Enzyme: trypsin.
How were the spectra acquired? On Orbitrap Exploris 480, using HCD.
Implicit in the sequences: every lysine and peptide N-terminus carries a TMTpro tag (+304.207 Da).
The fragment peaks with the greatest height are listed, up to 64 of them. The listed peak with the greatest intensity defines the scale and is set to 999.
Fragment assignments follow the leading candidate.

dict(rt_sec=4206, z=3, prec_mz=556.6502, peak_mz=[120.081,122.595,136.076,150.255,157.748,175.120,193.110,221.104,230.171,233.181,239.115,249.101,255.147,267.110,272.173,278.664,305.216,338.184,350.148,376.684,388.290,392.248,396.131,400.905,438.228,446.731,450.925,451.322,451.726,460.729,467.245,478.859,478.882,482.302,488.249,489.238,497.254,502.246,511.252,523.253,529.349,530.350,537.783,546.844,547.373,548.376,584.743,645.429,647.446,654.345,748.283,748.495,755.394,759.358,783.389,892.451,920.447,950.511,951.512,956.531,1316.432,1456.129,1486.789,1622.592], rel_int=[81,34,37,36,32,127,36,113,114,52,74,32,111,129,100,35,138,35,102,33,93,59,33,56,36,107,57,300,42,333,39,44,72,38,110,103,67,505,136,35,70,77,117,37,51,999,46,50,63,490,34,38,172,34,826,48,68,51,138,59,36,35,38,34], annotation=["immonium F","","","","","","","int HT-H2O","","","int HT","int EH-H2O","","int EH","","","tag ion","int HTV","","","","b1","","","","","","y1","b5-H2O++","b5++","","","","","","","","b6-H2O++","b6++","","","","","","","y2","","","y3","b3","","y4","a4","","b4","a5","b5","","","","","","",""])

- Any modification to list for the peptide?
  None to report.

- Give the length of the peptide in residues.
  9 amino acid residues.

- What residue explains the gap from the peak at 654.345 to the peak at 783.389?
  The distance between the peaks is 129.044, which fits the residue mass of glutamate (E), 129.043.

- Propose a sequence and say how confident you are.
  1. SFDEHTVPK, 99%

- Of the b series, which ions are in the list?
  b1, b3, b4, b5 and b6.

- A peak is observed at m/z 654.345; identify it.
  Ion: b3. m/z: 654.345. Corresponds to the first 3 residues (SFD), charge 1+.

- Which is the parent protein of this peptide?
  Supervillin (Svil, Q8K4L3), residues 666 to 674.

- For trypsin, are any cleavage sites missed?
  No.